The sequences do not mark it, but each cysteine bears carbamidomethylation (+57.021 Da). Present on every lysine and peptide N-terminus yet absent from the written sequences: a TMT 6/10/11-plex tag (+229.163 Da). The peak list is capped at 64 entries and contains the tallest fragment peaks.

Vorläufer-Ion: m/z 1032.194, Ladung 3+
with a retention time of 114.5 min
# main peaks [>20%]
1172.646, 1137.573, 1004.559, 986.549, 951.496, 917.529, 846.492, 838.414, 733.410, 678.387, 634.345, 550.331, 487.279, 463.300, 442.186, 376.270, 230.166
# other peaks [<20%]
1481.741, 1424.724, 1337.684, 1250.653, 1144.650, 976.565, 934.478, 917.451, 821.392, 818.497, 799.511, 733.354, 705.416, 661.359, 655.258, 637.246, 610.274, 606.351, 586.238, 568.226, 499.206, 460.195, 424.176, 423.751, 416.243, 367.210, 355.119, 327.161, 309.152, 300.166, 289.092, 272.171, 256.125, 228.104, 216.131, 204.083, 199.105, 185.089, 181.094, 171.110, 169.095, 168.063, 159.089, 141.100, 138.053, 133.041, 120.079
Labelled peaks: 376.270 = y1 | 463.300 = y2 | 550.331 = y3 | 678.387 = y4 | 838.414 = y5 | 951.496 = y6 | 1137.573 = y7 | 1250.653 = y8 | 1337.684 = y9 | 1424.724 = y10 | 1481.741 = y11 | 416.243 = b1 | 487.279 = b2 | 634.345 = b3 | 733.410 = b4 | 846.492 = b5 | 917.529 = b6 | 1004.559 = b7 | 1172.646 = b9 | 661.359 = y4-NH3 | 821.392 = y5-NH3 | 934.478 = y6-NH3 | 986.549 = b7-H2O | 606.351 = a3 | 705.416 = a4 | 818.497 = a5 | 976.565 = a7 | 1144.650 = a9 | 141.100 = internal PA-CO | 169.095 = internal PA | 171.110 = internal PT-CO | 181.094 = internal PT-H2O | 185.089 = internal SP | 199.105 = internal PT | 256.125 = internal ASP | 272.171 = internal LW-CO | 289.092 = internal CQ | 300.166 = internal LW | 309.152 = internal PTQ-H2O | 327.161 = internal PTQ | 442.186 = internal PTQD | 460.195 = internal WLC | 499.206 = internal PTQDG | 586.238 = internal PTQDGS | 610.274 = internal PAPTQD | 120.079 = immonium F | 133.041 = immonium C(cam) | 159.089 = immonium W | 230.166 = intact tag
Suggested sequence: WAFVLASPAPTQDGSSLWLCQSSK 99%
PTMs: only the fixed ones
Explained intensity: 93%
Backbone bonds with an ion: 19 of 23
Protein: MKIAA0297 protein (Tecpr2, Q6ZQE1)
Residues: 1144-1167
Measured neutral mass: 3093.560 Da
Order not shown by the fragments: P8-A9, P10-D13

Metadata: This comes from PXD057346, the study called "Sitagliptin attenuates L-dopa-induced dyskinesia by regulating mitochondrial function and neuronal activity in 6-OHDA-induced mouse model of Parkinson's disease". Material from Mus musculus was analysed. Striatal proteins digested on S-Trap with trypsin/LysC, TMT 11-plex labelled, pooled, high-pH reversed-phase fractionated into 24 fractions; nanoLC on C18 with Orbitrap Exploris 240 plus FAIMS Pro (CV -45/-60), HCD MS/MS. Sample conditions: run type: fraction series; material: striatum; mixed conditions: vehicle + L-dopa and sitagliptin + L-dopa; fraction: fraction 07. enzyme=trypsin. MS/MS on Orbitrap Exploris 240, fragmentation by HCD.